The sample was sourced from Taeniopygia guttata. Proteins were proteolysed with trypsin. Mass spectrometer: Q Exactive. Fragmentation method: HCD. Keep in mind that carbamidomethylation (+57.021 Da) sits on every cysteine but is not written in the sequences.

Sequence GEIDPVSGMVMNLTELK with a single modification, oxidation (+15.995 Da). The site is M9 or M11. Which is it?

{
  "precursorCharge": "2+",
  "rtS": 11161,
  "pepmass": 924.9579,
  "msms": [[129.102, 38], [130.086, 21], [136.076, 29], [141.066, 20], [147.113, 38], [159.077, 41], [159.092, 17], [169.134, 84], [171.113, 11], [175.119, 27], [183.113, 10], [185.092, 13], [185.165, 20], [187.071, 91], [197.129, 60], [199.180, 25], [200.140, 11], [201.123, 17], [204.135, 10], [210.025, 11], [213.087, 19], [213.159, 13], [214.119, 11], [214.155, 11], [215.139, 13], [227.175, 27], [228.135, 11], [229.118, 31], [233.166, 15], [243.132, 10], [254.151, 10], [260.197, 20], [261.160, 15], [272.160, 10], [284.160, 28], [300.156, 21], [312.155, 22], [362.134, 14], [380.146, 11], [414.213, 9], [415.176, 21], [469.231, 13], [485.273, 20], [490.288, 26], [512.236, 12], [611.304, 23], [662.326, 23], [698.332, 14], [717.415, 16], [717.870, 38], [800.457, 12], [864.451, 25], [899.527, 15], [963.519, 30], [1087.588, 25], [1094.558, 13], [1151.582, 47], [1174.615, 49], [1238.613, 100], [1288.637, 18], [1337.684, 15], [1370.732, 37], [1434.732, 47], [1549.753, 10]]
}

y7 at 864.451 and y8 at 963.519 will fit M11 but will not fit M9. The modified residue is M11: GEIDPVSGMVM[Oxidation]NLTELK.

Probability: 0.99
Annotation:
* 1238.613 = y11
* 187.071 = b2
* 169.134 = int PV-CO
* 197.129 = int PV
* 1174.615 = y11-CH4SO
* 1151.582 = y10
* 1434.732 = y13
* 159.077 = a2
* 717.870 = y13++
* 129.102 = y1-H2O
* 147.113 = y1
* 1370.732 = y13-CH4SO
* 229.118 = int ID
* 963.519 = y8
* 284.160 = int PVS
* 490.288 = y4
* 1087.588 = y10-CH4SO
* 864.451 = y7
* 611.304 = b6
* 312.155 = int DPV
* 300.156 = b3
* 130.086 = y1-NH3
* 260.197 = y2
* 213.087 = int DP
* 201.123 = int ID-CO
* 717.415 = y6
* 1337.684 = y12
* 698.332 = b7
* 215.139 = int LT
* 1094.558 = y9
* 185.092 = int DP-CO
* 800.457 = y7-CH4SO
* 512.236 = b5
* 228.135 = int NL
* 200.140 = int NL-CO
* 272.160 = a3
* 243.132 = int EI
* 1549.753 = y14